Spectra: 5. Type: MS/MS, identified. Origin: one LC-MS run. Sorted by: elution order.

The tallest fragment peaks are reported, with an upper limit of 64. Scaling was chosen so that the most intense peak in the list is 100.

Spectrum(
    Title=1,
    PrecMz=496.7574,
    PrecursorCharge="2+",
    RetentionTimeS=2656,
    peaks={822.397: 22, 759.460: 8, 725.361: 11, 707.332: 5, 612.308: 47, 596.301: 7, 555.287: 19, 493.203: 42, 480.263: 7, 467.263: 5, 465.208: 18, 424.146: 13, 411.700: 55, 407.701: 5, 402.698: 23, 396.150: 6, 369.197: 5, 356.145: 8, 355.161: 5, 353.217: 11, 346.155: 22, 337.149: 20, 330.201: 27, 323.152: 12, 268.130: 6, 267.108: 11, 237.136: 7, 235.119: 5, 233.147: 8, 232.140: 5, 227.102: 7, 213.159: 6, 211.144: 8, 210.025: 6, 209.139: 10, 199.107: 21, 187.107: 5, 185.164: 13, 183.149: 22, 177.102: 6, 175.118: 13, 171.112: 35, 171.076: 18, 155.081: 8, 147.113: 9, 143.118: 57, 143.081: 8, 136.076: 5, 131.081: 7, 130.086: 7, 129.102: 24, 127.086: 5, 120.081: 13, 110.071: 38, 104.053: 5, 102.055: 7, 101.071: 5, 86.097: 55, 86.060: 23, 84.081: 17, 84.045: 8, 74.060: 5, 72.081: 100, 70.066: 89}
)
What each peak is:
175.118	y1 +R
555.287	y5
612.308	y6 +G
171.076	b2 +[Acetyl]-AG
268.130	b3 +P
86.060	a1
143.081	a2
70.066	immonium P
84.045	immonium E-H2O
86.097	immonium L/I
102.055	immonium E
Plausible peptides:
1) [Acetyl]-AGPLGPEGPR 90%
Precursor mass error: -8.5 ppm | Bonds covered: 5 of 9

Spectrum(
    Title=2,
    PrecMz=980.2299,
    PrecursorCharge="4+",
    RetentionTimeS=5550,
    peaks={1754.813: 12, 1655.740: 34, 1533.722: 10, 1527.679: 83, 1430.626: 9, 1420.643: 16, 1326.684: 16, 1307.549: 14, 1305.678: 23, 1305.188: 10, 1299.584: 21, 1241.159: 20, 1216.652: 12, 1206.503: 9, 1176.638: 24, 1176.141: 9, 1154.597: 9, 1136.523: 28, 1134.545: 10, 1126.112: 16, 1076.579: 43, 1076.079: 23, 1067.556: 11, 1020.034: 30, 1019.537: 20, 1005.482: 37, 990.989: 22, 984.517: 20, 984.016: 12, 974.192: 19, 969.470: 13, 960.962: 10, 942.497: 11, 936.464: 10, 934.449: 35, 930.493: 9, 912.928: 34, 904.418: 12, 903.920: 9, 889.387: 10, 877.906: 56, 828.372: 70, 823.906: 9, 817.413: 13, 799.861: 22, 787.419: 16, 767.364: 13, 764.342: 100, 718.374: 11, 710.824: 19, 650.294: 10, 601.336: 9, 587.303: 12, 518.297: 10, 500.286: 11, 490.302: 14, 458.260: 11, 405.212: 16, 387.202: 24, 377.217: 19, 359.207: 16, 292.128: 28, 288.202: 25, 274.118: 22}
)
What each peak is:
718.374	y6
1005.482	y9 +GTE
1136.523	y10 +M
1299.584	y11 +Y
650.294	y11²⁺
1430.626	y12 +M
1527.679	y13 +P
764.342	y13²⁺
799.861	y14²⁺ +A
1655.740	y15 +G
828.372	y15²⁺
1754.813	y16 +V
877.906	y16²⁺
934.449	y17²⁺ +L
990.989	y18²⁺ +L
292.128	b3 +FGS
405.212	b4 +I
518.297	b5 +L
936.464	b9
912.928	b17²⁺
969.470	b18²⁺ +I
274.118	b3-H2O
387.202	b4-H2O
500.286	b5-H2O
601.336	b6-H2O
903.920	b17-H2O²⁺
904.418	b17-NH3²⁺
960.962	b18-NH3²⁺
377.217	a4
490.302	a5
Plausible peptides:
1) FGSILTTTDIDKDSNTDILLVGAPMYMGTEKEEQGK 90%
Precursor mass error: -1.5 ppm | Bonds covered: 16 of 35 | Protein match: Integrin alpha-1 (ITGA1, P56199) | Position in protein: 490-525 | Organism: Homo sapiens

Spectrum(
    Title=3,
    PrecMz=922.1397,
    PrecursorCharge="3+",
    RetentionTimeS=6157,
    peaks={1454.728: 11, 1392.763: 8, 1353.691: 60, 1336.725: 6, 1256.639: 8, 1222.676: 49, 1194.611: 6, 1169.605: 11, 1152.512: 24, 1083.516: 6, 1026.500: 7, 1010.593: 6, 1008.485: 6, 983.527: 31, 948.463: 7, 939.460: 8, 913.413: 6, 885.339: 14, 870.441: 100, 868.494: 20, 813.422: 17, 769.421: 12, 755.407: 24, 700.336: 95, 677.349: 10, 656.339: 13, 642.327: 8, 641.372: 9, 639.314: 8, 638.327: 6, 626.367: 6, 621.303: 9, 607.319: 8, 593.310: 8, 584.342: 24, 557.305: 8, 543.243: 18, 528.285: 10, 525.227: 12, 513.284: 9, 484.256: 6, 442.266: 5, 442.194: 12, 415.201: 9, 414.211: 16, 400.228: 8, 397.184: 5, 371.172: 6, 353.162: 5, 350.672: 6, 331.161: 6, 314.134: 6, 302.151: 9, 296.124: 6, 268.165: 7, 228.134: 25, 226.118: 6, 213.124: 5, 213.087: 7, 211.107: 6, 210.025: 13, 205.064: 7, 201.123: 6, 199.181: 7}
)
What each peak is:
700.336	y6
350.672	y6²⁺
813.422	y7 +L
870.441	y8 +G
983.527	y9 +L
1169.605	y10 +W
1256.639	y11 +S
1353.691	y12 +P
677.349	y12²⁺
1454.728	y13 +T
948.463	y17²⁺
228.134	b2 +VQ
414.211	b3 +W
513.284	b4 +V
642.327	b5 +E
755.407	b6 +L
868.494	b7 +L
939.460	y17-H2O²⁺
211.107	b2-NH3
397.184	b3-NH3
213.087	internal-PD
268.165	internal-GLP
296.124	internal-PDT-H2O
314.134	internal-PDT
331.161	internal-TQT
353.162	internal-PSW-H2O
371.172	internal-PSW
442.194	internal-PDTQ
484.256	internal-PSWL
528.285	internal-WVEL
543.243	internal-PDTQT
Plausible peptides:
1) VQWVELLPDTQTPSWLGLPNNAER selected as M+1 90%
Bonds covered: 14 of 23 | Protein match: Cytoplasmic dynein 1 heavy chain 1 (DYNC1H1, Q14204) | Position in protein: 4306-4329 | Organism: Homo sapiens

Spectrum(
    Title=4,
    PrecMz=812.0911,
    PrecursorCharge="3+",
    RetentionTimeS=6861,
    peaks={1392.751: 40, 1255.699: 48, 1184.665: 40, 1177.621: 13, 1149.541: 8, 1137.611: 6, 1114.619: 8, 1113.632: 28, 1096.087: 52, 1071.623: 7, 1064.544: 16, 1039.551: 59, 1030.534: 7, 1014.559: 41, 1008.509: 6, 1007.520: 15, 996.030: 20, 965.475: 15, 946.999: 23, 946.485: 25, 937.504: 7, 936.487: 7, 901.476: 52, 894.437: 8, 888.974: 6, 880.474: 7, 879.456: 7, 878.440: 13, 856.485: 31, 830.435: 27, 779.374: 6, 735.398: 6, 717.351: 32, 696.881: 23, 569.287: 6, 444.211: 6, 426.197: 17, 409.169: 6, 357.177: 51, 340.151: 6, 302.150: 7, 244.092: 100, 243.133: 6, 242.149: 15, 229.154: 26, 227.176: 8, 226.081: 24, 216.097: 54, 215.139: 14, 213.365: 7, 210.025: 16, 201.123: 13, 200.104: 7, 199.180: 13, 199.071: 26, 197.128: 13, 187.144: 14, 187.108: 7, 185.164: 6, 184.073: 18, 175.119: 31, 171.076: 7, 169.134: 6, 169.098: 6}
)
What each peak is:
175.119	y1 +R
717.351	y6
830.435	y7 +I
901.476	y8 +A
1014.559	y9 +I
1113.632	y10 +V
1184.665	y11 +A
1255.699	y12 +A
1392.751	y13 +H
696.881	y13²⁺
888.974	y17²⁺
946.485	y18²⁺ +D
996.030	y19²⁺ +V
1039.551	y20²⁺ +S
1096.087	y21²⁺ +L
244.092	b2 +NE
357.177	b3 +L
444.211	b4 +S
880.474	y17-NH3²⁺
1030.534	y20-H2O²⁺
226.081	b2-H2O
340.151	b3-NH3
426.197	b4-H2O
1007.520	b20-H2O²⁺
1064.544	b21-NH3²⁺
216.097	a2
169.098	internal-SV-H2O
187.108	internal-SV
201.123	internal-LS
215.139	internal-EL-CO
242.149	internal-AAV
243.133	internal-EL
Plausible peptides:
1) NELSVDEAALHAAVIAINEAIDR 99%
Precursor mass error: +0.6 ppm | Bonds covered: 14 of 22 | Protein match: Ras GTPase-activating-like protein IQGAP1 (IQGAP1, P46940) | Position in protein: 208-230 | Organism: Homo sapiens

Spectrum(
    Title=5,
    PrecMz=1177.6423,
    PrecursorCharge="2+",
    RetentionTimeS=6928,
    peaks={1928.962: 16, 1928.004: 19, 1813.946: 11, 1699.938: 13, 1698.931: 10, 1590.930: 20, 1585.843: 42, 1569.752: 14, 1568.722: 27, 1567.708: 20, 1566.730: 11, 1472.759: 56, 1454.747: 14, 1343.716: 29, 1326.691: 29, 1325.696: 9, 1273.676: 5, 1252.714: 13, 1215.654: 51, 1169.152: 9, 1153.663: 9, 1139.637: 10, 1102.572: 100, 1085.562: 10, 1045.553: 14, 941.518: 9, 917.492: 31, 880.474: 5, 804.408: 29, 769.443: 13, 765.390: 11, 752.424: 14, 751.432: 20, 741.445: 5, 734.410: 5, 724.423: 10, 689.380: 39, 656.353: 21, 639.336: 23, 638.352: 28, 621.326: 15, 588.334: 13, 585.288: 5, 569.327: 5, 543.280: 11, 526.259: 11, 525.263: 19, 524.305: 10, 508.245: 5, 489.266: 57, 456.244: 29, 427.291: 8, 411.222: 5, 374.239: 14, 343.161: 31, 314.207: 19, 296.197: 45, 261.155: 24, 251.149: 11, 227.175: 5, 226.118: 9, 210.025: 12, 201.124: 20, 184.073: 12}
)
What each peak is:
261.155	y2 +NK
374.239	y3 +L
489.266	y4 +D
588.334	y5 +V
689.380	y6 +T
804.408	y7 +D
917.492	y8 +L
1045.553	y9 +Q
1102.572	y10 +G
1215.654	y11 +L
1343.716	y12 +Q
1472.759	y13 +E
1585.843	y14 +L
1698.931	y15 +L
1813.946	y16 +D
1928.004	y17 +N
201.124	b2 +LS
314.207	b3 +I
427.291	b4 +I
769.443	b7 +NDL
1139.637	b10 +LEQ
1252.714	b11 +L
543.280	y10-NH3²⁺
1325.696	y12-H2O
1326.691	y12-NH3
1454.747	y13-H2O
296.197	b3-H2O
524.305	b5-NH3
638.352	b6-H2O
639.336	b6-NH3
751.432	b7-H2O
752.424	b7-NH3
741.445	a7
227.175	internal-II
343.161	internal-IND
456.244	internal-IIND
1699.938	y15 isotope
Plausible peptides:
1) LSIINDLLEQLGQLDTVDLNK 99%
Precursor mass error: -1.7 ppm | Bonds covered: 18 of 20 | Protein match: Laminin subunit gamma-1 (LAMC1, P11047) | Position in protein: 1514-1534 | Organism: Homo sapiens

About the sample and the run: Species sampled: Homo sapiens. Sample conditions: material: lung tissue; clinical group: adjacent non-malignant lung tissue; method: nanoLC-MS/MS, Q Exactive Plus, data-dependent, label-free. Tandem mass spectra were obtained by HCD.